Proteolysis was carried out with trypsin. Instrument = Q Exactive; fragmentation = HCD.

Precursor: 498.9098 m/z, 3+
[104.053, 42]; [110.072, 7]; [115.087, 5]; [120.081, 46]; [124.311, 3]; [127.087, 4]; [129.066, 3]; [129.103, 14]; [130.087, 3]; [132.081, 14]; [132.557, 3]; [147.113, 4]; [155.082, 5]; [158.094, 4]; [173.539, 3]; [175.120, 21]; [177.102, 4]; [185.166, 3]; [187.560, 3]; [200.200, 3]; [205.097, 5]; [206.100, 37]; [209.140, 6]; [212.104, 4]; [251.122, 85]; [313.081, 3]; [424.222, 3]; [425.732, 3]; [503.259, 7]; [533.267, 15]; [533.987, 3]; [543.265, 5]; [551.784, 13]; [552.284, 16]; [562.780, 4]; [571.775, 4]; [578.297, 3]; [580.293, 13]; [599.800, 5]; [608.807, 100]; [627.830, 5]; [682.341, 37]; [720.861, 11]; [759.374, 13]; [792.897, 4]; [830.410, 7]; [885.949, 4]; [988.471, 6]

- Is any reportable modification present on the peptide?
  No, nothing to report.

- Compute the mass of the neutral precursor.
  1493.708 Da, which is the difference m/z − 1.00728 multiplied by 3.

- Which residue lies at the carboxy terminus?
  Arginine, symbol R.

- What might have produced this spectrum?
  #1 MFGGPGTASRPSSSR (secure, 99%)

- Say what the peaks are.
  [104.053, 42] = immonium M; [110.072, 7] = ?; [115.087, 5] = ?; [120.081, 46] = immonium F; [124.311, 3] = ?; [127.087, 4] = internal GP-CO; [129.066, 3] = ?; [129.103, 14] = ?; [130.087, 3] = ?; [132.081, 14] = ?; [132.557, 3] = ?; [147.113, 4] = ?; [155.082, 5] = internal GP; [158.094, 4] = y1-NH3; [173.539, 3] = ?; [175.120, 21] = y1; [177.102, 4] = internal FG-CO; [185.166, 3] = ?; [187.560, 3] = ?; [200.200, 3] = ?; [205.097, 5] = internal FG; [206.100, 37] = ?; [209.140, 6] = ?; [212.104, 4] = internal GGP; [251.122, 85] = a2; [313.081, 3] = ?; [424.222, 3] = y8++; [425.732, 3] = ?; [503.259, 7] = y10++; [533.267, 15] = y5; [533.987, 3] = ?; [543.265, 5] = y11-NH3++; [551.784, 13] = y11++; [552.284, 16] = y11++ isotope; [562.780, 4] = ?; [571.775, 4] = y12-NH3++; [578.297, 3] = ?; [580.293, 13] = y12++; [599.800, 5] = y13-H2O++; [608.807, 100] = y13++; [627.830, 5] = ?; [682.341, 37] = y14++; [720.861, 11] = ?; [759.374, 13] = y7-NH3; [792.897, 4] = ?; [830.410, 7] = y8-NH3; [885.949, 4] = ?; [988.471, 6] = y10-NH3

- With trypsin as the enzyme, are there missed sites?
  Zero.

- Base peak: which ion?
  The m/z 608.807 peak is y13++, meaning the last 13 residues (GGPGTASRPSSSR), charge 2+.